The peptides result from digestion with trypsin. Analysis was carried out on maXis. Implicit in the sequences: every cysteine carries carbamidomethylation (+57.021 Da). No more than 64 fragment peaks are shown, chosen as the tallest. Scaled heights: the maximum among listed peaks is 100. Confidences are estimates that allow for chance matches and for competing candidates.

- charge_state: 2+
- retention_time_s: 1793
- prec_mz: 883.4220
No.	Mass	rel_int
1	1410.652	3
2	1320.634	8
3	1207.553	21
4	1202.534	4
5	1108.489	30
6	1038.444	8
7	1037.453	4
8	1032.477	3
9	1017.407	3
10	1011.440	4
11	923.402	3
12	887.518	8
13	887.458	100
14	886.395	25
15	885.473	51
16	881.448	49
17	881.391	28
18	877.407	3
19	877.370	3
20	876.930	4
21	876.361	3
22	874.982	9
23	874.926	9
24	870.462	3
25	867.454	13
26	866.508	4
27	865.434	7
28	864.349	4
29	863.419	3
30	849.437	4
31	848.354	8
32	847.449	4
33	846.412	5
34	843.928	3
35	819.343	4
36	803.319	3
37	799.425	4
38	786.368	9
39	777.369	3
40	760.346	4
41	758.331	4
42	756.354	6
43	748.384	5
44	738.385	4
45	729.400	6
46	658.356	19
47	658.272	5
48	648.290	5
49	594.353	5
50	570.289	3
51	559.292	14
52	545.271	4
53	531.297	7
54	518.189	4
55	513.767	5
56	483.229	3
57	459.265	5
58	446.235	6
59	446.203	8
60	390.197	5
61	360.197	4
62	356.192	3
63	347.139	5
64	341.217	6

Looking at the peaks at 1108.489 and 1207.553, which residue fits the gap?
The distance between the peaks is 99.064, which fits the residue mass of valine (V), 99.068.

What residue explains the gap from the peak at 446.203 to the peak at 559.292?
The two peaks differ by 113.089; this matches leucine or isoleucine (L/I), residue mass 113.084.

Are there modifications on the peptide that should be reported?
Yes, the peptide carries oxidation on M3 and deamidation on N13.

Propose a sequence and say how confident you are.
AQM[+15.9949]VLVANTSSSN[+0.9840]GDVR
Certainty: 95%

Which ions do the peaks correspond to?
347.139 b3; 360.197 internal M[+15.9949]VL; 446.203 b4; 446.235 y4; 459.265 internal M[+15.9949]VLV; 531.297 a5; 559.292 b5; 648.290 y6; 658.356 b6; 729.400 b7; 874.926 parent-NH3++; 923.402 y9; 1037.453 y10; 1108.489 y11; 1207.553 y12; 1320.634 b13

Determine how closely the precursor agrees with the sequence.
A theoretical m/z of 883.4229 puts the error at -1.0 ppm.

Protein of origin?
Uncharacterized protein (AXX17_At5g16920, A0A178UJH9), residues 327 to 343 (other genes whose proteins hold it: 3).